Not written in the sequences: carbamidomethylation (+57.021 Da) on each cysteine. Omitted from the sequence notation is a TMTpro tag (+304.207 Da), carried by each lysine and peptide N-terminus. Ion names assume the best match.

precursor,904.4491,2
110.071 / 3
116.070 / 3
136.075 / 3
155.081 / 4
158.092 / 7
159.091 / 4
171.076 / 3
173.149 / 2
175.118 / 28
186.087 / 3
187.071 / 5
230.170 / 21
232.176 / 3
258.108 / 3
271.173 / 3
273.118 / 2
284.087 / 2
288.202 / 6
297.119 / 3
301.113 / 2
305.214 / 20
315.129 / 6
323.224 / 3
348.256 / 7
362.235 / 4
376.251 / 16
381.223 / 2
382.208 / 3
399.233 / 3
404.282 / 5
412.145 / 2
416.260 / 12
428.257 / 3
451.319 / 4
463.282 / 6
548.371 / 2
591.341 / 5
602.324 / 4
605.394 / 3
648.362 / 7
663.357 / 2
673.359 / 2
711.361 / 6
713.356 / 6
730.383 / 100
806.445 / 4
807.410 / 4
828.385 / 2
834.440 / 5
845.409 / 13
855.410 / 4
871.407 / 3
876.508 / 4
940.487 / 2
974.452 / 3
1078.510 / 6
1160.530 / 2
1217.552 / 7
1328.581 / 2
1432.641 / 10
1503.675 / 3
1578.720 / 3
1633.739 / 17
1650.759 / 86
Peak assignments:
y1-NH3 158.092
imm(W) 159.091
y1 175.118
internal QG 186.087
internal GE 187.071
internal EQ 258.108
y2-NH3 271.173
internal SQG 273.118
y2 288.202
internal GEQ-H2O 297.119
internal DGAG 301.113
tag ion 305.214
internal GEQ 315.129
a1 348.256
b1 376.251
y3-NH3 399.233
y3 416.260
b2 463.282
b3 591.341
y5 602.324
b4 648.362
y6 673.359
y7-NH3 713.356
y7 730.383
a5 806.445
y8-NH3 828.385
b5 834.440
y8 845.409
y9 974.452
b7 1078.510
y10 1160.530
y11 1217.552
y12-NH3 1328.581
y13 1432.641
b12-NH3 1503.675
Proposed peptide: ASQGWEDGAGEQLR
Confidence in the match: 99%
Other contenders: none
Chemical formula: C70[13C]7H119N21[15N]2O27
Calculated mass: 1806.8821 Da
Error: +0.8 ppm
Matched intensity: 60%
Bond coverage: 12 of 13
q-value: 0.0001
From protein: Coiled-coil domain-containing protein 9 (Ccdc9, Q8VC31)
Location: 107-120
Measured neutral mass: 1806.884 Da
Order not fixed by the main ion series: G10-E11

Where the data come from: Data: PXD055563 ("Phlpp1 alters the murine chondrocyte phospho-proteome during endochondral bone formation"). Species sampled: Mus musculus. Sample details: material: chondrocytes; extract: total protein (unenriched); fraction: 12. The protein sample was treated with trypsin for digestion. MS used: Orbitrap Fusion Lumos.